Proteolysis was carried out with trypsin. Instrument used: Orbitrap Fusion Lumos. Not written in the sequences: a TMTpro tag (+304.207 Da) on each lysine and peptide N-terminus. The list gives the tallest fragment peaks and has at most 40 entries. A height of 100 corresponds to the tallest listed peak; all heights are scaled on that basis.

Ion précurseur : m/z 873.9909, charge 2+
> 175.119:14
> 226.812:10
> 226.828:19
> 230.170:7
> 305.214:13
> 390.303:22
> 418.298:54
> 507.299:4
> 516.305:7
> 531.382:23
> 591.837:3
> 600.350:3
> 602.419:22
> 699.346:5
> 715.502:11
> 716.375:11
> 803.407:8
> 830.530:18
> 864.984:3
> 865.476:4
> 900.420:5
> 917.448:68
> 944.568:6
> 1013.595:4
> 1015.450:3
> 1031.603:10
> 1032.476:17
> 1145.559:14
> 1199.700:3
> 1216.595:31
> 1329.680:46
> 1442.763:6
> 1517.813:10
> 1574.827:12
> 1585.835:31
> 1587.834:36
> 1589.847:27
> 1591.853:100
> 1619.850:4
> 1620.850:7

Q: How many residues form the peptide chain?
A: Number of residues: 13.

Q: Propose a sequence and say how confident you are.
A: IIAIDNSPAMIER (prob. 99%)

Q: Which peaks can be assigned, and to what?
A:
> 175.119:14 y1
> 226.812:10 none
> 226.828:19 none
> 230.170:7 none
> 305.214:13 whole tag
> 390.303:22 a1
> 418.298:54 b1
> 507.299:4 none
> 516.305:7 none
> 531.382:23 b2
> 591.837:3 none
> 600.350:3 none
> 602.419:22 b3
> 699.346:5 y6-17
> 715.502:11 b4
> 716.375:11 y6
> 803.407:8 y7
> 830.530:18 b5
> 864.984:3 parent-18^2+
> 865.476:4 parent-17^2+
> 900.420:5 y8-17
> 917.448:68 y8
> 944.568:6 b6
> 1013.595:4 b7-18
> 1015.450:3 y9-17
> 1031.603:10 b7
> 1032.476:17 y9
> 1145.559:14 y10
> 1199.700:3 b9
> 1216.595:31 y11
> 1329.680:46 y12
> 1442.763:6 none
> 1517.813:10 none
> 1574.827:12 none
> 1585.835:31 none
> 1587.834:36 none
> 1589.847:27 none
> 1591.853:100 none
> 1619.850:4 none
> 1620.850:7 none

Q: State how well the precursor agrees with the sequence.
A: The mass error is +0.1 ppm, as the calculated m/z is 873.9908.

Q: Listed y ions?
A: y1, y6, y7, y8, y9, y10, y11 and y12.